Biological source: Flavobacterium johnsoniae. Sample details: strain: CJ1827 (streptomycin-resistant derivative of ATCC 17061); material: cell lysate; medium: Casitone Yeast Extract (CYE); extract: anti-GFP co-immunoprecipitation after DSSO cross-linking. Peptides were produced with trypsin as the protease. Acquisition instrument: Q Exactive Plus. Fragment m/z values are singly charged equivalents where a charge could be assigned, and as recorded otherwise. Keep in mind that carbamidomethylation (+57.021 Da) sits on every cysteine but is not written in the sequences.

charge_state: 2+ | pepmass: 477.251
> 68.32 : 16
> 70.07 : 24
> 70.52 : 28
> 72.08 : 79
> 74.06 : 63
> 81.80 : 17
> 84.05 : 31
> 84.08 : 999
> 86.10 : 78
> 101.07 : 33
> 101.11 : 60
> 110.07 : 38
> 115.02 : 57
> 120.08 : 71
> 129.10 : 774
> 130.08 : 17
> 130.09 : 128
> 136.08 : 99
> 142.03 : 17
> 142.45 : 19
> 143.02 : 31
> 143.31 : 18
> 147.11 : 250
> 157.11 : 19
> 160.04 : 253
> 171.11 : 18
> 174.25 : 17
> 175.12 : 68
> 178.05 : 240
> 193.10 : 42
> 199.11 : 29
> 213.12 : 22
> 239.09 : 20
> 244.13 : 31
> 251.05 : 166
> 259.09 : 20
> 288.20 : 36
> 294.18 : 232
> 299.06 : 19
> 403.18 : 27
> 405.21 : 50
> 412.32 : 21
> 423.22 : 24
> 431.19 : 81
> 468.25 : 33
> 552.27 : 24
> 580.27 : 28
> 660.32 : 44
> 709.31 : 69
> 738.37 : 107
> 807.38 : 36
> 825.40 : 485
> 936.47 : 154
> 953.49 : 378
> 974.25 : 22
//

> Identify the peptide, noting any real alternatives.
KSSVEEFK - 99%

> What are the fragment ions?
147.11 [y(1)] | 294.18 [y(2)] | 423.22 [y(3)] | 552.27 [y(4)] | 738.37 [y(6)] | 825.40 [y(7)] | 660.32 [b(6)] | 129.10 [y(1)-H2O] | 130.09 [y(1)-NH3] | 405.21 [y(3)-H2O] | 199.11 [b(2)-NH3] | 101.11 [a(1)] | 468.25 [precursor-H2O^2] | 403.18 [internal SSVE] | 72.08 [V immonium] | 84.05 [E-H2O immonium] | 84.08 [K-NH3 immonium] | 120.08 [F immonium]

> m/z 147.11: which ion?
The identity of the m/z 147.11 peak is y(1): the last residue (K), charge 1+.

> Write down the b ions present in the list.
b6.

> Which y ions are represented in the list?
y1, y2, y3, y4, y6 and y7.

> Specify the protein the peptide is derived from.
Periplasmic chaperone for outer membrane proteins SurA (SAMN05444388_11337, A0A1M5U7T8), residues 145 to 152; number of other genes with the same peptide: 1.